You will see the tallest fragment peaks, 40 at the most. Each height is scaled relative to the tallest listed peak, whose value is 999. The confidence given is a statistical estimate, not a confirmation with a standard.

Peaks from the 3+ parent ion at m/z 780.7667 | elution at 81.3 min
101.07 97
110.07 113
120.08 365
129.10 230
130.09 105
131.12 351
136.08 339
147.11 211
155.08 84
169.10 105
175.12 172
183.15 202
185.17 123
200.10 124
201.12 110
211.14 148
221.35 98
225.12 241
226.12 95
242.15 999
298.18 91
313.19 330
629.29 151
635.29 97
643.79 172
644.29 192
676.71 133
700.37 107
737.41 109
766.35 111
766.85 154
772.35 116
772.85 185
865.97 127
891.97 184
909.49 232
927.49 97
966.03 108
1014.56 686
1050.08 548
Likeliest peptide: IQAPLSWELVRPHIYGYAVK - 90%
Precursor error: -0.3 ppm
Explained intensity: 65%
Cleavages seen: 7 of 19
Residues the ladder does not order: I1-Q2, W7-I14, Y15-V19
Peak assignments: 147.11 y1, 700.37 y6, 865.97 y14²⁺, 909.49 y15²⁺, 966.03 y16²⁺, 1014.56 y17²⁺, 676.71 y17³⁺, 1050.08 y18²⁺, 242.15 b2, 313.19 b3, 129.10 y1-H2O, 130.09 y1-NH3, 225.12 b2-NH3, 169.10 int. AP, 183.15 int. PL-CO, 200.10 int. QA, 201.12 int. LS, 211.14 int. PL, 298.18 int. PLS, 101.07 imm Q, 110.07 imm H, 136.08 imm Y

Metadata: Sample source (organism): Homo sapiens. Recorded for this sample: material: bladder tissue; method: LC-MS/MS, Q Exactive HF. These are HCD spectra.